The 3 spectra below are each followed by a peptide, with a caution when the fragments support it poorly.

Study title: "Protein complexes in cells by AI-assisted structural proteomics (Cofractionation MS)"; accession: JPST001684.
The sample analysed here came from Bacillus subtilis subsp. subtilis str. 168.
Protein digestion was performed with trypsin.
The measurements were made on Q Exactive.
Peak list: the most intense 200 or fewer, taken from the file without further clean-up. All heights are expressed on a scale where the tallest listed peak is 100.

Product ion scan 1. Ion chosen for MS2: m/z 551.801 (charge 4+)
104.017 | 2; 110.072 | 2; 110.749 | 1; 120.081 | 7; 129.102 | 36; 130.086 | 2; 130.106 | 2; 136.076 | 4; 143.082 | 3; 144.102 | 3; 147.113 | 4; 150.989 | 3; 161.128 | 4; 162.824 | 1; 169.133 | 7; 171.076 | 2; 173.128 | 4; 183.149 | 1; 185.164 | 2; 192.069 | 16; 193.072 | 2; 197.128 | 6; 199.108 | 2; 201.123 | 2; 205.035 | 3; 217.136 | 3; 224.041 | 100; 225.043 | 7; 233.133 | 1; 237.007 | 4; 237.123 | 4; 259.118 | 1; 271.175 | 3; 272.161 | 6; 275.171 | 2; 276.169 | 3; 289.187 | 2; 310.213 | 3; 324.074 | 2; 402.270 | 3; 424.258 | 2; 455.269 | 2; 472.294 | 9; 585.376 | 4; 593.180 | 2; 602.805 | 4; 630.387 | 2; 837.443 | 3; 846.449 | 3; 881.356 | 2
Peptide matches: unassigned

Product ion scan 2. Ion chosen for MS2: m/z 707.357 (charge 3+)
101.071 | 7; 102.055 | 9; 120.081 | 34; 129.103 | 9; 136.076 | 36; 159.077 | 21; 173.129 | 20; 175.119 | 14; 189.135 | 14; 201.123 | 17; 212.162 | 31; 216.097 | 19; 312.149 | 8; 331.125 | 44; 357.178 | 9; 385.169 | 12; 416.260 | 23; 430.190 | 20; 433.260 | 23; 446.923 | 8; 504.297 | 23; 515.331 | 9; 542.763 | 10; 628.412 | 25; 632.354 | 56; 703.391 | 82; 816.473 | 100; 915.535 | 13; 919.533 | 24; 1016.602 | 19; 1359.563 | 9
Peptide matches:
1. TNDVAGDGTTTATVLAQAMIR(me)	85%
Chemical formula: C87H150N26O33S | Monoisotopic mass: 2119.0579 Da
Peak identities:
immonium Q 101.071
internal GT 159.077
internal TV-28 173.129
y1 189.135
internal TV 201.123
b2 216.097
b3 331.125
b4 430.190
y3 433.260
y4 504.297
y5 632.354
y6 703.391
y7 816.473
y8 915.535
y9 1016.602

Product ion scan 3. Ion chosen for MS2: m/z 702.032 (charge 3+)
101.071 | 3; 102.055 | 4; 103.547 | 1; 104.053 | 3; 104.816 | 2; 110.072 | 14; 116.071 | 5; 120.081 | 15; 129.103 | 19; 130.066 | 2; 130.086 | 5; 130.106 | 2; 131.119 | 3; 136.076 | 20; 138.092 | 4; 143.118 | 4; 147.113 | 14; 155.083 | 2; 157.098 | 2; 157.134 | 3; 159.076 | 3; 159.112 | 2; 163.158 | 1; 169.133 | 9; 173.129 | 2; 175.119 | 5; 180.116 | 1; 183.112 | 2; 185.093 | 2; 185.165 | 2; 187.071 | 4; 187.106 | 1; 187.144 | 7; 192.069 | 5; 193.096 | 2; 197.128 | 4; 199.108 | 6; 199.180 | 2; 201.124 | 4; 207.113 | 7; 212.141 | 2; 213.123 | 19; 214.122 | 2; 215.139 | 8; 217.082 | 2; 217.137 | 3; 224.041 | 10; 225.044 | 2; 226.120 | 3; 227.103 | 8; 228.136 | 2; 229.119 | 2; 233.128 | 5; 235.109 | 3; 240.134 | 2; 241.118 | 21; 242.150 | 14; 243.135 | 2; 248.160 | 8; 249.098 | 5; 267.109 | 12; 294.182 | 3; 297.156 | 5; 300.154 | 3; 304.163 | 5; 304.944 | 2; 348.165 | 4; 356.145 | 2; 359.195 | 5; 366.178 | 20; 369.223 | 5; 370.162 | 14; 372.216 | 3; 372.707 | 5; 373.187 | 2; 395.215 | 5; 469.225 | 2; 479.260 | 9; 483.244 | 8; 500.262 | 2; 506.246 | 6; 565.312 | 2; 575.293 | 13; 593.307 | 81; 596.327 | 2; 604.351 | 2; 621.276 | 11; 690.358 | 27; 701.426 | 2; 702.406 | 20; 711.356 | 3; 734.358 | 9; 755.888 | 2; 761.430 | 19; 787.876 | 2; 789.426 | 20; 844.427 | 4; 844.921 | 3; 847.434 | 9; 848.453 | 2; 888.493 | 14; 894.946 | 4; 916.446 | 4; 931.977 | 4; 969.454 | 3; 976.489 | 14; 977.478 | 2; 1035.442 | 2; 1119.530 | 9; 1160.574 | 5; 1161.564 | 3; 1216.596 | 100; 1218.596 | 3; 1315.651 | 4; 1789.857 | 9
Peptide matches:
1. EHVINPVVPE(me)ELIDEETK	80%
2. EHVINPVVPEE(me)LIDEETK	5%
The fragments leave the site open.
Peak identities for the first candidate:
a1 102.055
immonium H 110.072
y2-17^2+ 116.071
y1-18 129.103
y1-17 130.086
y1-18 isotope 130.106
y1 147.113
internal PV-28 169.133
internal PV 197.128
internal ID-28 201.124
internal PE(me)-28 213.123
internal EL-28 215.139
internal IN 228.136
internal ID 229.119
b4^2+ 240.134
internal PE(me) 241.118
internal EL 243.135
y2 248.160
b2-18 249.098
b2 267.109
b5^2+ 297.156
b3-18 348.165
y3-18 359.195
b3 366.178
internal PE(me)E 370.162
b7^2+ 395.215
b4 479.260
internal PE(me)EL 483.244
y4 506.246
a5 565.312
b5-18 575.293
b5 593.307
internal PE(me)ELI 596.327
y5 621.276
b6 690.358
internal PE(me)ELID 711.356
y6 734.358
a7 761.430
b7 789.426
y7 847.434
b8 888.493
y8 976.489
y9 1119.530
y10 1216.596
y11 1315.651